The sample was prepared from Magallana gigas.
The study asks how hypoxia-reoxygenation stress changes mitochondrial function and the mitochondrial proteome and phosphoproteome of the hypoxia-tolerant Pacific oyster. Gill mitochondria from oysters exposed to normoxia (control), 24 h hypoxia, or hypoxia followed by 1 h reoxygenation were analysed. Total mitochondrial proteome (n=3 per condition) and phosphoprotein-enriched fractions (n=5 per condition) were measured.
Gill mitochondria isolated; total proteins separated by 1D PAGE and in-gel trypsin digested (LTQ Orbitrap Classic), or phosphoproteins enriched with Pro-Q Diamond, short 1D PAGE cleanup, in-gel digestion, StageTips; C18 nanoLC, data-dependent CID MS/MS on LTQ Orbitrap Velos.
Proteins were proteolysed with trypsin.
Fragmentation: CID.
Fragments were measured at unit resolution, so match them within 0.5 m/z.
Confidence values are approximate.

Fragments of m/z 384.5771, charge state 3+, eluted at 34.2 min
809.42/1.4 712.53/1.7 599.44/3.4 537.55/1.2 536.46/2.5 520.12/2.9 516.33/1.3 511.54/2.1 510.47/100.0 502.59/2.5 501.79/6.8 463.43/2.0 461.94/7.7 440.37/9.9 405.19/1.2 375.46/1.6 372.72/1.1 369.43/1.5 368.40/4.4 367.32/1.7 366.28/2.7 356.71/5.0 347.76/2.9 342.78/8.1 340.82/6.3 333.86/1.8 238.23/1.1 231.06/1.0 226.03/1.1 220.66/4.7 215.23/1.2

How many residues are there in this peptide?
10 residues long.

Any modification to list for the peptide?
No, none.

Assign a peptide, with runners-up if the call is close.
  ILRESLPKPV (confident, 99%)

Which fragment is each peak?
220.66 y4++ | 347.76 b6-H2O++ | 356.71 b6++ | 366.28 b3-NH3 | 440.37 y4 | 463.43 y8++ | 520.12 y9++ | 536.46 y5-NH3 | 537.55 y5-NH3 M+1 | 599.44 b5 | 712.53 b6